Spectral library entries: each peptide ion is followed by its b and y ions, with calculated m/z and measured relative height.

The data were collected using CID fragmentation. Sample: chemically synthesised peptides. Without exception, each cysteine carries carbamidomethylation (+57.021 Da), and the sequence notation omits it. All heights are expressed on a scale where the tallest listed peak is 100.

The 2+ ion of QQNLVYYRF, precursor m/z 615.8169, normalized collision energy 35
257.12 4 b2
322.19 13 y2
371.17 1 b3
484.25 4 b4
485.25 27 y3
487.76 1 y7(2+)
533.28 9 b8(2+)
551.79 1 y8(2+)
583.32 7 b5
648.31 100 y4
746.38 4 b6
747.38 48 y5
860.47 5 y6
909.45 1 b7
974.51 11 y7
1065.55 1 b8
1102.57 1 y8

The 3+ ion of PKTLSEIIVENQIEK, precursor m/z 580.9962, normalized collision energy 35
195.12 1 y3(2+)
226.15 4 b2
259.15 1 y4(2+)
264.16 1 b5(2+)
276.16 10 y2
316.17 4 y5(2+)
327.20 1 b3
328.68 2 b6(2+)
380.70 4 y6(2+)
385.23 21 b7(2+)
389.24 9 y3
430.23 42 y7(2+)
440.29 3 b4
441.77 50 b8(2+)
486.77 32 y8(2+)
491.30 32 b9(2+)
517.30 12 y4
527.32 7 b5
543.31 27 y9(2+)
555.82 38 b10(2+)
607.83 2 y10(2+)
612.85 10 b11(2+)
631.34 57 y5
651.35 5 y11(2+)
656.36 11 b6
676.87 11 b12(2+)
733.42 29 b13(2+)
758.42 4 y13(2+)
760.38 100 y6
769.45 59 b7
797.94 54 b14(2+)
822.46 5 y14(2+)
859.45 97 y7
882.53 37 b8
972.54 15 y8
981.60 5 b9
1085.62 1 y9
1110.64 2 b10
1214.66 1 y10
1224.68 1 b11
1352.74 1 b12

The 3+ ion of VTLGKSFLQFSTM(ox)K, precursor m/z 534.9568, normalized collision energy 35
147.11 1 y1
198.10 1 y3(2+)
201.12 8 b2
250.17 1 b5(2+)
294.15 1 y2
314.21 1 b3
315.15 2 y5(2+)
367.22 1 b7(2+)
371.23 1 b4
379.18 3 y6(2+)
395.20 1 y3
423.76 2 b8(2+)
435.72 1 y7(2+)
482.23 6 y4
487.79 9 b9(2+)
499.32 2 b5
509.26 1 y8(2+)
552.77 1 y9(2+)
561.32 3 b10(2+)
586.36 1 b6
604.84 1 b11(2+)
616.82 2 y10(2+)
629.30 12 y5
645.33 21 y11(2+)
655.36 1 b12(2+)
701.87 100 y12(2+)
728.88 1 b13(2+)
733.42 1 b7
752.40 16 y13(2+)
757.35 9 y6
846.51 3 b8
870.44 1 y7
974.57 1 b9
1017.51 1 y8
1104.54 1 y9

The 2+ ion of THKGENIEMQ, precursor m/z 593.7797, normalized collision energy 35
239.11 23 b2
277.14 1 b5(2+)
278.12 45 y2
334.16 1 b6(2+)
367.21 7 b3
390.70 5 b7(2+)
407.16 10 y3
424.23 4 b4
455.22 22 b8(2+)
474.73 2 y8(2+)
520.24 18 y4
520.75 92 b9(2+)
543.26 21 y9(2+)
553.27 18 b5
634.29 6 y5
667.32 14 b6
763.33 6 y6
780.40 64 b7
820.35 10 y7
909.44 100 b8
948.45 44 y8
1040.48 89 b9
1085.50 1 y9

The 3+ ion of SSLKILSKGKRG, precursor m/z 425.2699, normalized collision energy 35
175.07 12 b2
209.13 13 y4(2+)
232.14 3 y2
273.18 12 y5(2+)
288.16 1 b3
316.70 25 y6(2+)
321.71 2 b6(2+)
360.24 10 y3
365.23 3 b7(2+)
373.24 22 y7(2+)
416.25 12 b4
417.26 92 y4
429.78 36 y8(2+)
457.79 2 b9(2+)
493.83 90 y9(2+)
521.83 2 b10(2+)
529.33 13 b5
545.35 15 y5
550.37 100 y10(2+)
593.89 17 y11(2+)
632.38 23 y6
642.42 14 b6
729.45 10 b7
745.47 9 y7
857.55 2 b8
858.55 7 y8
914.57 1 b9
986.65 1 y9
1042.66 1 b10

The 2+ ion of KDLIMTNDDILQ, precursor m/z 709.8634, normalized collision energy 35
244.13 8 b2
260.16 18 y2
357.21 7 b3
373.24 4 y3
466.23 8 b8(2+)
470.30 10 b4
488.27 3 y4
580.29 81 b10(2+)
601.34 15 b5
603.30 9 y5
636.83 100 b11(2+)
717.34 4 y6
816.43 12 b7
818.39 6 y7
931.46 6 b8
949.43 4 y8
1046.48 4 b9
1062.51 3 y9
1159.57 16 b10
1175.60 12 y10
1272.65 44 b11
1290.62 3 y11

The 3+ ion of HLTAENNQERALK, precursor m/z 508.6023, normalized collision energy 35
147.11 2 y1
166.12 1 y3(2+)
212.12 1 b4(2+)
244.17 7 y4(2+)
251.15 44 b2
260.20 2 y2
276.64 1 b5(2+)
308.69 1 y5(2+)
331.23 2 y3
333.66 1 b6(2+)
352.20 3 b3
372.72 3 y6(2+)
390.69 3 b7(2+)
423.24 4 b4
429.74 2 y7(2+)
454.71 2 b8(2+)
487.34 31 y4
551.29 3 y9(2+)
552.28 11 b5
586.80 13 y10(2+)
597.29 7 b10(2+)
616.38 10 y5
632.81 30 b11(2+)
637.33 100 y11(2+)
666.32 9 b6
689.35 42 b12(2+)
693.87 72 y12(2+)
744.44 4 y6
780.36 1 b7
858.48 1 y7
908.42 1 b8
972.52 1 y8
1037.46 2 b9
1101.56 1 y9
1172.60 1 y10